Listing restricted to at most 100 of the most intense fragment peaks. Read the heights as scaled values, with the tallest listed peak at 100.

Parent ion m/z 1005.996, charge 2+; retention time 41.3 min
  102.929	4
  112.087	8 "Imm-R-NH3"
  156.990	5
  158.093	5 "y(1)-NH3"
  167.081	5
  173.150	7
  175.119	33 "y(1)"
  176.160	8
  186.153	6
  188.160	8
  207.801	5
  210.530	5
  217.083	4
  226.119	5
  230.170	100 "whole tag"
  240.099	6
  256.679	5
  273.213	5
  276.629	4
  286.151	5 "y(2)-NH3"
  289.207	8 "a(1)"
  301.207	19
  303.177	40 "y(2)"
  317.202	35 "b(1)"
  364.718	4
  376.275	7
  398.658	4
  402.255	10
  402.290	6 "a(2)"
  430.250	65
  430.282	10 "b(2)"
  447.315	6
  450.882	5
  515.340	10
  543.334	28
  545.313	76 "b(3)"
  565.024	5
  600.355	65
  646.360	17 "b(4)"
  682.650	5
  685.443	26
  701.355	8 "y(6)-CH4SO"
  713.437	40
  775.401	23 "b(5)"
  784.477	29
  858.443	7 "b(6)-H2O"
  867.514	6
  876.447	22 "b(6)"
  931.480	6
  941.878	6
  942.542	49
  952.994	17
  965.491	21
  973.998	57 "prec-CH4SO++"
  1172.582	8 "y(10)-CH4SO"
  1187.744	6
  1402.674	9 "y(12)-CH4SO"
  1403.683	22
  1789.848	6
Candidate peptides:
1. (tmt)-SLDTETLQEM(ox)VSEQR 99%
Modified residues: a TMT 6/10/11-plex tag on the N-terminus and oxidation on M10
Calculated mass: 2009.9778 Da
Intensity explained: 46%
Cleavages seen: 8 of 14
Protein match: E3 ubiquitin-protein ligase LRSAM1 (Lrsam1, Q80ZI6)
Observed mass: 2009.977 Da

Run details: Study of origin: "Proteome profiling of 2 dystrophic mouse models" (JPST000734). Organism: Mus musculus. Proteins were digested with trypsin. Instrument: Q Exactive; fragmentation: HCD.